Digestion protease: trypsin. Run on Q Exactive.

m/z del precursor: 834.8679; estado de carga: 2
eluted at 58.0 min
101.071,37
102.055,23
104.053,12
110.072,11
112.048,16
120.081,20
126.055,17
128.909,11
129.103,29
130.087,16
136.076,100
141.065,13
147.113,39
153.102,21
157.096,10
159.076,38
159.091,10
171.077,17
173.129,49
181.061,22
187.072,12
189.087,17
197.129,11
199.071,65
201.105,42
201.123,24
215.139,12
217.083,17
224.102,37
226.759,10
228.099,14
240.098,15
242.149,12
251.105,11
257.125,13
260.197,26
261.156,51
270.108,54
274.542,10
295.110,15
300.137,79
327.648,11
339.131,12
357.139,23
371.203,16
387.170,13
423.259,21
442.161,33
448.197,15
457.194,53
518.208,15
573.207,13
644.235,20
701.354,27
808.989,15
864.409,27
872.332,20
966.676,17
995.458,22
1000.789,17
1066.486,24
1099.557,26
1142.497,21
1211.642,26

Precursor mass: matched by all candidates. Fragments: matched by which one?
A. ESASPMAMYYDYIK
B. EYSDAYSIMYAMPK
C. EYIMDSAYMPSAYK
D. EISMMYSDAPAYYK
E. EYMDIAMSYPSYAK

A
Per candidate, the matched b and y ions number 8 for A, 1 for B, 1 for C, 1 for D and 1 for E.

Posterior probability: 99%
Fragment annotation: 102.055 is a1 | 104.053 is imm(M) | 129.103 is y1-H2O | 130.087 is y1-NH3 | 136.076 is imm(Y) | 147.113 is y1 | 189.087 is a2 | 199.071 is b2-H2O | 217.083 is b2 | 260.197 is y2 | 270.108 is b3-H2O | 300.137 is int PMA | 357.139 is b4-H2O | 387.170 is int ASPM | 423.259 is y3 | 442.161 is int YYD | 701.354 is y5 | 864.409 is y6 | 995.458 is y7 | 1066.486 is y8